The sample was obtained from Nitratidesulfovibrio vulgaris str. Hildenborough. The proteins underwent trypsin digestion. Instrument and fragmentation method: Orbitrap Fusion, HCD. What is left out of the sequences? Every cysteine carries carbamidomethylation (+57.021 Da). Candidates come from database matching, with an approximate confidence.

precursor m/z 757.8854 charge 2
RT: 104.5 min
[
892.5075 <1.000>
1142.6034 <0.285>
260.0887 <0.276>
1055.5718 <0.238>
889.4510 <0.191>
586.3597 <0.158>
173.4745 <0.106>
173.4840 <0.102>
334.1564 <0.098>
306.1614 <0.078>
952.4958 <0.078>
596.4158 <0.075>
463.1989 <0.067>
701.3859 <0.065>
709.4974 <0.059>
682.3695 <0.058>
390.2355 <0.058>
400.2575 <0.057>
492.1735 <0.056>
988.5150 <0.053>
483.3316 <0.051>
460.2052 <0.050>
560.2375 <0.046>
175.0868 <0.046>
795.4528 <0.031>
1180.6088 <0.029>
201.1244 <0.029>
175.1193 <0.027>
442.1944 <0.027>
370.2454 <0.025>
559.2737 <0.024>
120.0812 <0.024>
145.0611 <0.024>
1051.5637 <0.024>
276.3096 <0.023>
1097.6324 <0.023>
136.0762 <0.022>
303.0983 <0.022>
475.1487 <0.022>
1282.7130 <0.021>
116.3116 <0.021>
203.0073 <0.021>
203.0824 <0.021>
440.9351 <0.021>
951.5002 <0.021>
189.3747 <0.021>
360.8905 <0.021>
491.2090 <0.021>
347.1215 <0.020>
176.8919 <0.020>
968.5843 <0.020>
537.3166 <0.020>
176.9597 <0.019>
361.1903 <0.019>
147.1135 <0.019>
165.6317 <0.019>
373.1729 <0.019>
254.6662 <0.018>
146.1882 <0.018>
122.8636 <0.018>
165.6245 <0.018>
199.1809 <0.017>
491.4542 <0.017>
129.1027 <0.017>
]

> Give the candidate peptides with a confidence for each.
SGDLSYPIFNFVR [high]

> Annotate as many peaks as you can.
120.0812 imm(F); 136.0762 imm(Y); 145.0611 b2; 175.1193 y1; 201.1244 internal-LS; 260.0887 b3; 361.1903 internal-NFV; 373.1729 b4; 442.1944 b5-H2O; 460.2052 b5; 682.3695 y5; 795.4528 y6; 892.5075 y7; 1055.5718 y8; 1142.6034 y9

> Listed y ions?
y1, y5, y6, y7, y8 and y9.

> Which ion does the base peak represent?
At m/z 892.5075: y7, corresponding to the last 7 residues (PIFNFVR), charge 1+.